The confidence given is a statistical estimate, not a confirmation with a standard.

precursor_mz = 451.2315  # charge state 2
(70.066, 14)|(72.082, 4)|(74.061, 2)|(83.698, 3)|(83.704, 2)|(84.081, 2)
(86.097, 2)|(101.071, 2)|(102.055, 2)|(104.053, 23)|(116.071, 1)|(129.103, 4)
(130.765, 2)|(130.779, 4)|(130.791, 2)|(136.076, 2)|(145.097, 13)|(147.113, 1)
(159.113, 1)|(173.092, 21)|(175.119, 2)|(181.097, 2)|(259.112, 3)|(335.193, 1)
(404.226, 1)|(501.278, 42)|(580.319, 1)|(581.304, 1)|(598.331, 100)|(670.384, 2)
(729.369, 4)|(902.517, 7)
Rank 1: TAMPPGTAR - almost certain, 99%
Elemental formula: C37H64N12O12S
Calculated mass: 900.4487 Da
Mass error: -0.3 ppm
Explained intensity: 82%
Protein: Intraflagellar transport protein 74 homolog (IFT74, Q96LB3)
Location: 39-47
Measured neutral mass: 900.448 Da
Order not shown by the fragments: T1-A2, G6-A8
Peaks accounted for: 70.066 -> P immonium, 74.061 -> a1+, 104.053 -> M immonium, 145.097 -> a2+, 173.092 -> b2+, 175.119 -> y1+, 404.226 -> y4+, 501.278 -> y5+, 580.319 -> y6-H2O+, 581.304 -> y6-NH3+, 598.331 -> y6+, 729.369 -> y7+

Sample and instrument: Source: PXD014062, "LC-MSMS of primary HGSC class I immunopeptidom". This sample is of Homo sapiens origin. The sample: material: ovarian tumor tissue; clinical group: high-grade serous ovarian carcinoma; extract: MHC class I immunoprecipitated peptides (W6/32). Enzyme: none (no digestion step). The instrument in this experiment was Q Exactive HF.